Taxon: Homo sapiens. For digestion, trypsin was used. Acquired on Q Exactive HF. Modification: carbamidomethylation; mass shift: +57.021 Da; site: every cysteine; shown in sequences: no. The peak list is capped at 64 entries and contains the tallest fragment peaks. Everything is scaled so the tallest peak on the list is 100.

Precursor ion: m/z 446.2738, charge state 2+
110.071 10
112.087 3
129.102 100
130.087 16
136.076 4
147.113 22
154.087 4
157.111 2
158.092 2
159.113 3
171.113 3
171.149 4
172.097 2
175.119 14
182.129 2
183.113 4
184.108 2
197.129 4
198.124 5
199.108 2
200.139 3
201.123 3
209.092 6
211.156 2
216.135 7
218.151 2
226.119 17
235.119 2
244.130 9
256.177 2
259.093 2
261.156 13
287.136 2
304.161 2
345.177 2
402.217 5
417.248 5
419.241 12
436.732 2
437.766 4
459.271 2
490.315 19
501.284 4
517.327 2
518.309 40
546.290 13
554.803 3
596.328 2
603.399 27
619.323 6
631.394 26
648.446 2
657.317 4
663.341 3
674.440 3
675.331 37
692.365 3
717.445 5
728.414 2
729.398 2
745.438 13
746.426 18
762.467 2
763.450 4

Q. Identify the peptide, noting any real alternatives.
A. RVYVINK
Est. probability: 99%
Alternative assignments: none

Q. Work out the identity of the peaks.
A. y1 at 147.113; y2 at 261.156; b2 at 256.177; b3 at 419.241; b4 at 518.309; b5 at 631.394; b6 at 745.438; y1-18 at 129.102; y1-17 at 130.087; y2-17 at 244.130; b3-17 at 402.217; b4-17 at 501.284; b6-17 at 728.414; a4 at 490.315; a5 at 603.399; a6 at 717.445; prec-17^2+ at 437.766; imm R-17 at 112.087; imm Y at 136.076